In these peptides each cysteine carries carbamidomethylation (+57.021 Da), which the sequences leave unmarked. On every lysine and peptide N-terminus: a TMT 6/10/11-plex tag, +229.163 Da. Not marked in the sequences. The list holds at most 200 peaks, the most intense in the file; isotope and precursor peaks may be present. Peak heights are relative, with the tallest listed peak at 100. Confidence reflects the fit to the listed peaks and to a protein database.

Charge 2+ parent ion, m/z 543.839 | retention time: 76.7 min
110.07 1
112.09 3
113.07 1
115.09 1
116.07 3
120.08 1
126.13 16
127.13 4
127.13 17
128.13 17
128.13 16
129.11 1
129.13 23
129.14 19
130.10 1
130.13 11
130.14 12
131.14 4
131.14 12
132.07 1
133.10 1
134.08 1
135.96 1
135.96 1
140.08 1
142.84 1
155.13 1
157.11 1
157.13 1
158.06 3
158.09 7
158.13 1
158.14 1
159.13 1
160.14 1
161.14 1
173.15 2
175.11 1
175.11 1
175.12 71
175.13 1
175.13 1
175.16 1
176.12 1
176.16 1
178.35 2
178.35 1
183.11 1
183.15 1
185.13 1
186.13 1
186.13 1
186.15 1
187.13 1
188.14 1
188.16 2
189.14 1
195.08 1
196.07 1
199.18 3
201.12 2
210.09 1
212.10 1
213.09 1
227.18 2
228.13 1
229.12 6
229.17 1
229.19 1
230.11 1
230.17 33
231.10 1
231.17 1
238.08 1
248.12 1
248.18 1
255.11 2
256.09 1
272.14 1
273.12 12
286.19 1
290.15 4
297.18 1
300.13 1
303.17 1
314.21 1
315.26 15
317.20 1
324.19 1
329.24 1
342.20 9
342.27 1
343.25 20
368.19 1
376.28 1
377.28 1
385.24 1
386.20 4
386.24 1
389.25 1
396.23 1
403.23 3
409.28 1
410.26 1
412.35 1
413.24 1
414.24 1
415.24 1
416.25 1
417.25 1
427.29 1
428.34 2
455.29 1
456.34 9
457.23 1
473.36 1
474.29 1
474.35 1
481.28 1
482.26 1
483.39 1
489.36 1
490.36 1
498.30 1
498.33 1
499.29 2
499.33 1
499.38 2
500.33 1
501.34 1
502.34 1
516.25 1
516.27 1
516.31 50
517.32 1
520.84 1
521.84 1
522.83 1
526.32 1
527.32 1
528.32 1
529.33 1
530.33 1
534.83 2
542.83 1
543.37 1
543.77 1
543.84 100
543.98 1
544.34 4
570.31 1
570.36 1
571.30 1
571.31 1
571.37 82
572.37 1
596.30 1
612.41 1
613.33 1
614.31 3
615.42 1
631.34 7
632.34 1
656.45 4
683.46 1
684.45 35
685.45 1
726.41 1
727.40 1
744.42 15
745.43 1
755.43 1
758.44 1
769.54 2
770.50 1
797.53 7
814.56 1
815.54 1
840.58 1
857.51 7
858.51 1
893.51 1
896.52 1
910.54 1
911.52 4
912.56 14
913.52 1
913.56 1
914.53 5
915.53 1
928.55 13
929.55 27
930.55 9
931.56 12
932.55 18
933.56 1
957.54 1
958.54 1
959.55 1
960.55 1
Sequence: IIDLIDR, 0.50; else LLDLIDR, 0.50
Assigned peaks for the leading candidate: 112.09 -> R-NH3 immonium; 126.13 -> reporter; 127.13 -> reporter; 127.13 -> reporter; 128.13 -> reporter; 128.13 -> reporter; 129.11 -> R immonium; 129.13 -> reporter; 129.14 -> reporter; 130.13 -> reporter; 130.14 -> reporter; 131.14 -> reporter; 131.14 -> reporter; 157.11 -> y_1-H2O; 158.09 -> y_1-NH3; 175.12 -> y_1; 199.18 -> internal LI-CO; 201.12 -> internal ID-CO; 227.18 -> internal LI; 229.12 -> internal ID; 230.17 -> cleaved tag; 231.17 -> cleaved tag 13C; 272.14 -> y_2-H2O; 273.12 -> y_2-NH3; 290.15 -> y_2; 315.26 -> a_1; 342.20 -> internal IDL; 343.25 -> b_1; 386.20 -> y_3-NH3; 403.23 -> y_3; 428.34 -> a_2; 455.29 -> internal IDLI; 456.34 -> b_2; 457.23 -> internal DLID; 498.30 -> y_4-H2O; 499.29 -> y_4-NH3; 516.31 -> y_4; 517.32 -> y_4 13C; 534.83 -> precursor-H2O^2; 543.84 -> precursor^2; 544.34 -> precursor^2 13C; 571.37 -> b_3; 572.37 -> b_3 13C; 613.33 -> y_5-H2O; 614.31 -> y_5-NH3; 631.34 -> y_5; 632.34 -> y_5 13C; 656.45 -> a_4; 684.45 -> b_4; 685.45 -> b_4 13C; 726.41 -> y_6-H2O; 727.40 -> y_6-NH3; 744.42 -> y_6; 745.43 -> y_6 13C; 769.54 -> a_5; 797.53 -> b_5; 912.56 -> b_6; 913.56 -> b_6 13C

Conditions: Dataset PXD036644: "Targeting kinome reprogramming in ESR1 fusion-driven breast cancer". The study's record names Homo sapiens and Mus musculus. Conditions of this sample: material: patient-derived xenograft tumor; clinical group: ER-positive breast cancer; fraction: 04. enzyme=trypsin. Mass spectrometer LTQ Orbitrap, fragmentation HCD.